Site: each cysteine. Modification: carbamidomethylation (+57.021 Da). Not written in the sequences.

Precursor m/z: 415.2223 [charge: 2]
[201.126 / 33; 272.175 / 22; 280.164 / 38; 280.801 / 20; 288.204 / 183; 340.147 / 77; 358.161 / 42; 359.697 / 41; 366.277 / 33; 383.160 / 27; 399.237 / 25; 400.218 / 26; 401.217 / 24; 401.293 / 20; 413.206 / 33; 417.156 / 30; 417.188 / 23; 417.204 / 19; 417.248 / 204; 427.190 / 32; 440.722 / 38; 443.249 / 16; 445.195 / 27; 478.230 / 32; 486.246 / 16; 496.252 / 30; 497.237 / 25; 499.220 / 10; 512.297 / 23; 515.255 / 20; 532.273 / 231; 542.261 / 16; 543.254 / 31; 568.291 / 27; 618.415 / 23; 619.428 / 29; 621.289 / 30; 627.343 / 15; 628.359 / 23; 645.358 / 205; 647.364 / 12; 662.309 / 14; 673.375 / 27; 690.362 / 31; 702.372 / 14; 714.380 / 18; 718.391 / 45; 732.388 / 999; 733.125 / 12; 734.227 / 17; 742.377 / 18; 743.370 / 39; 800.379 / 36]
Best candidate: PSLDELR (confidence 0.99)
Chemical formula: C35H60N10O13 | Precursor mass error: -4.9 ppm | Matched intensity: 67% | Cleavages seen: 5 of 6 | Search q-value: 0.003 | Source protein: Large ribosomal subunit protein uL10 (rplJ, B8GZW1) | Neutral mass: 828.430 Da | Termini: one end was not made by the enzyme
Fragment annotation: SL internal 201.126, b(3)-H2O 280.164, y(2) 288.204, LDE internal 358.161, y(3)-H2O 399.237, y(3)-NH3 400.218, b(4) 413.206, y(3) 417.248, SLDE internal 445.195, y(4) 532.273, y(5)-H2O 627.343, y(5) 645.358, y(6)-H2O 714.380, y(6) 732.388

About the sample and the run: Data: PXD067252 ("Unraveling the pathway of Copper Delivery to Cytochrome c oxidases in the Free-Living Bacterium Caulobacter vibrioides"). Species sampled: Caulobacter vibrioides NA1000. The sample: strain: NA1000; material: whole cells. The protease here was trypsin. What were the spectra measured on? timsTOF Pro.